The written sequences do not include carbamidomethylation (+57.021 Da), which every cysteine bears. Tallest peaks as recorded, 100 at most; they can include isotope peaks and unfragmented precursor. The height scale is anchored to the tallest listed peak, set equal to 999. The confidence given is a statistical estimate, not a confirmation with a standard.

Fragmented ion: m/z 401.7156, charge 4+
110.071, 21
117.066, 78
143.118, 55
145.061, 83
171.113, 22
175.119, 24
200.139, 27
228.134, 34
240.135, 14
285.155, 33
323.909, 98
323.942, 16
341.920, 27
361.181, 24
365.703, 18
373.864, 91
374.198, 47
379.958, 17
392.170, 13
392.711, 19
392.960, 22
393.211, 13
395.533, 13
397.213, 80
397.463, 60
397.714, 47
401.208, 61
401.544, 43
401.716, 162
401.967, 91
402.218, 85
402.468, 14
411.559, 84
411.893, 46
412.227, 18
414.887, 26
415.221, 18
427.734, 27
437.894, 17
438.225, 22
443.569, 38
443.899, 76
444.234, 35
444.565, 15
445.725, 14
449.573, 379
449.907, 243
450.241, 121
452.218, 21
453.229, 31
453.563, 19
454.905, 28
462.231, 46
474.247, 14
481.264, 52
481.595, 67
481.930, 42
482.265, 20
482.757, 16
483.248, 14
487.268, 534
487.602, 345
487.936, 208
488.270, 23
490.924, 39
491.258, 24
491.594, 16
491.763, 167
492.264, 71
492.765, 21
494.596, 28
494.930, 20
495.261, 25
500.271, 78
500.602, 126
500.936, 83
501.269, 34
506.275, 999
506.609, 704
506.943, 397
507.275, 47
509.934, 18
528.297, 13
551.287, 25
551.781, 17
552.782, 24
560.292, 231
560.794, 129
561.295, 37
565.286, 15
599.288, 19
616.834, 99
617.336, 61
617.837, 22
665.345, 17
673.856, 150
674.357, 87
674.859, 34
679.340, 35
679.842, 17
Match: SGLNLHQRVHTGER (confidence 0.99)
Modifications: none | Calculated mass: 1602.8339 Da | Precursor error: -0.4 ppm | Share of listed intensity explained: 82% | Bond coverage: 11 of 13 | Precursor neutral mass: 1602.833 Da | Order not shown by the fragments: R8-V9, G12-E13
Fragment ions:
mz,ion
506.275,y13+++
506.609,y13+++ M+1
487.268,y12+++
506.943,y13+++ M+2
449.573,y11+++
487.602,y12+++ M+1
449.907,y11+++ M+1
560.292,y9++
487.936,y12+++ M+2
491.763,y8++
401.716,precursor++++
673.856,y11++
560.794,y9++ M+1
450.241,y11+++ M+2
616.834,y10++
373.864,y9+++
401.967,precursor++++ M+1
674.357,y11++ M+1
402.218,precursor++++ M+2
411.559,y10+++
145.061,b2+
397.213,precursor-H2O++++
117.066,a2+
492.264,y8++ M+1
617.336,y10++ M+1
397.463,precursor-NH3++++
143.118,int(GL-CO)
374.198,y9+++ M+1
507.275,y13+++ M+3
397.714,precursor-NH3++++ M+1
411.893,y10+++ M+1
462.231,y4+
561.295,y9++ M+2
228.134,int(LN)
674.859,y11++ M+2
285.155,int(GLN)
200.139,int(LN-CO)
427.734,y7++
551.287,y9-H2O++
175.119,y1+
361.181,y3+
488.270,y12+++ M+3
171.113,int(GL)
617.837,y10++ M+2
492.765,y8++ M+2
110.071,imm H
599.288,y5+
365.703,y12++++
412.227,y10+++ M+2
551.781,y9-NH3++
379.958,y13++++
665.345,y11-NH3++
482.757,y8-H2O++
483.248,y8-NH3++
402.468,precursor++++ M+3
240.135,b3-H2O+

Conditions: Experimental condition: run type: standard. Dissociation method: HCD. These are synthetic peptides, not a digest.